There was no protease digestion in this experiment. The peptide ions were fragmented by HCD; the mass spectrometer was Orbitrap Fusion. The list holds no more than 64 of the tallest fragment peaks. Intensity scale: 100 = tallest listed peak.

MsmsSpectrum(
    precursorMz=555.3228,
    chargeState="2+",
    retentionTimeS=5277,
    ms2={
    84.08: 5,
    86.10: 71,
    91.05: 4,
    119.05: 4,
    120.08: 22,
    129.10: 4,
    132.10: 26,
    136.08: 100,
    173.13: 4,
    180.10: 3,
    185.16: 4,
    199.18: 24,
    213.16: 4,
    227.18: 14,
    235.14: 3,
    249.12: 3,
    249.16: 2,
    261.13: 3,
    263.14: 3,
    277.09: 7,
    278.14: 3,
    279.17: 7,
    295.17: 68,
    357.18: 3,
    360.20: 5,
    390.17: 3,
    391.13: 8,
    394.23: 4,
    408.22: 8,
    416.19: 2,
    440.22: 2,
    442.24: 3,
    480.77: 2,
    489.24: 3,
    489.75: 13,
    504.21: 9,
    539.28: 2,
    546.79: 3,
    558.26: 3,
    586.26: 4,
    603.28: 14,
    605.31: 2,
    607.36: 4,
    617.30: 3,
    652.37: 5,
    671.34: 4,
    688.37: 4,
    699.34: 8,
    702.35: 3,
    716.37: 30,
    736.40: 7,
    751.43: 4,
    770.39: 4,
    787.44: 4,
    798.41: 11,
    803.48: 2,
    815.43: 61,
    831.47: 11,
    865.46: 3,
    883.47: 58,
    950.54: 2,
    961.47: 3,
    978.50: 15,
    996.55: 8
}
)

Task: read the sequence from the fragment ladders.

Precursor m/z = 555.3228, charge = 2+, neutral mass = 1108.631 Da.

y series, read from the C-terminus, beginning at water plus a proton (19.018):
y1 132.10: +113.08 = L/I
y2 279.17: +147.07 = F
y ion 607.36: +328.19 = residues left unassigned
y ion 736.40: +129.04 = E
y ion 883.47: +147.07 = F
y ion 996.55: +113.08 = L/I
Remaining mass between the last y ion and MH+: 113.09 = L/I

b-ion series, N-terminus onward, starting at 1.007 (a proton):
b2 227.18: +226.17 = a gap consistent with L/I + L/I
b ion 831.47: +604.29 = residues left unassigned
Between the last b ion and the whole peptide (MH+ - H2O): 260.16 = a gap that may be F + L/I (this step gives no order)

The steps fix LLFE[gap 328.19]FL, where a mass stands for residues that they leave open. Mass does not tell L from I, so L stands for either.

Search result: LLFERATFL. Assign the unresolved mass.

Gap 328.19 -> RAT (328.186)
Whole peptide: calculated 1108.628 Da, measured 1108.631.

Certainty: near certain
Peak annotations: immonium L/I (86.10), immonium F (120.08), y_1 (132.10), a_2 (199.18), b_2 (227.18), y_2 (279.17), y_7++ (442.24), b_8-H2O++ (480.77), y_5 (607.36), y_6 (736.40), a_7 (803.48), b_7 (831.47), y_7-H2O (865.46), y_7 (883.47), y_8 (996.55)